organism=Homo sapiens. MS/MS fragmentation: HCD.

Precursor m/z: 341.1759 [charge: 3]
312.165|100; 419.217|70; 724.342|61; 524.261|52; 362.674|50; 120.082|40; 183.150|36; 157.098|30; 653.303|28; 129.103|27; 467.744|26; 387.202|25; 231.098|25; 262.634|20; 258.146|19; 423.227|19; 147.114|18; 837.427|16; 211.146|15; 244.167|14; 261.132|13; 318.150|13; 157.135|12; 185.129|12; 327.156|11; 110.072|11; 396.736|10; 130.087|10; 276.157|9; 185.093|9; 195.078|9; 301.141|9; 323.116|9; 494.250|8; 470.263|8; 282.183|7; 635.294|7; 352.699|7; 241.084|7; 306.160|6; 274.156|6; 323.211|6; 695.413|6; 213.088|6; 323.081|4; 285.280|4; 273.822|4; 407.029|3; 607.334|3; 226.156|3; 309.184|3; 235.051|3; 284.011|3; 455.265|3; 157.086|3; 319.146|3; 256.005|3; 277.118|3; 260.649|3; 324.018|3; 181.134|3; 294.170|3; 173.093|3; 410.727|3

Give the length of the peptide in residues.
The peptide has 9 residues.

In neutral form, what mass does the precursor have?
Mass (neutral) 1020.506 Da, computed as (m/z − 1.00728) × 3.

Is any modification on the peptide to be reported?
No, none to report.

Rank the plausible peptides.
1. SPLAEHRPD (prob. 99%)

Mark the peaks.
231.10 y2; 387.20 y3; 524.26 y4; 262.63 y4^2; 653.30 y5; 327.16 y5^2; 724.34 y6; 362.67 y6^2; 837.43 y7; 419.22 y7^2; 467.74 y8^2; 312.17 y8^3; 185.09 b2; 213.09 y2-H2O; 635.29 y5-H2O; 318.15 y5-H2O^2; 157.10 a2; 157.14 int LA-CO; 183.15 int PL-CO; 185.13 int LA; 211.15 int PL; 282.18 int PLA; 294.17 int HR; 494.25 int AEHR; 110.07 imm H